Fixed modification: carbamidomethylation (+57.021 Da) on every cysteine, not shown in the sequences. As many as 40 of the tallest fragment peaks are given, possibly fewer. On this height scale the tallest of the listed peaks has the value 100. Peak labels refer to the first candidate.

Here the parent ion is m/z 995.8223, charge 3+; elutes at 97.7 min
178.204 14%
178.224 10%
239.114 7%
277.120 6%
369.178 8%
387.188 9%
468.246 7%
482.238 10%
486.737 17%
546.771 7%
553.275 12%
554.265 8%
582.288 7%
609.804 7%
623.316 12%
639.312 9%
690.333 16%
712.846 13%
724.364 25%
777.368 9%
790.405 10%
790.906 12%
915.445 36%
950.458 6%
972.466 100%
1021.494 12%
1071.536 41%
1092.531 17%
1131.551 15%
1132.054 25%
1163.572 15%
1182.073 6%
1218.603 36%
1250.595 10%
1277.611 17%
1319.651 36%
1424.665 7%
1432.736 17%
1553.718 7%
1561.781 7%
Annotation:
y4: 482.238
y5: 553.275
y6: 690.333
y8: 915.445
y9: 972.466
y9^2+: 486.737
y10: 1071.536
y11: 1218.603
y11^2+: 609.804
y12: 1319.651
y13: 1432.736
y14: 1561.781
y21^2+: 1131.551
y22^2+: 1182.073
y23^2+: 1250.595
b4: 387.188
b6: 623.316
b7: 724.364
b9: 950.458
b10: 1021.494
b11: 1092.531
b11^2+: 546.771
b12: 1163.572
b12^2+: 582.288
b13: 1277.611
b13^2+: 639.312
b14^2+: 712.846
b15: 1553.718
b15^2+: 777.368
b4-H2O: 369.178
b5-H2O: 468.246
int(HT): 239.114
int(FE): 277.120
y21^2+ M+1: 1132.054
Candidate: AVDTVHTPEAAANFELTFVGPQHAGSYR (99%)
Mods: none
Monoisotopic mass: 2984.4417 Da
Mass error: +1.1 ppm

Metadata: The sample derives from Macaca mulatta. High Select depletion of abundant plasma proteins, detergent-cocktail extraction, precipitation and on-pellet trypsin digestion (SEPOD); nano-LC on 65 cm CSH C18 column, 180 min gradient, Orbitrap Fusion Lumos DDA, 240k MS1, HCD MS2 in Orbitrap. The sample: material: depleted plasma; health: cortical injury of primary motor cortex; time: 14 days after injury (before second infusion). Protein cleavage by trypsin. Data were collected with HCD fragmentation on Orbitrap Fusion Lumos.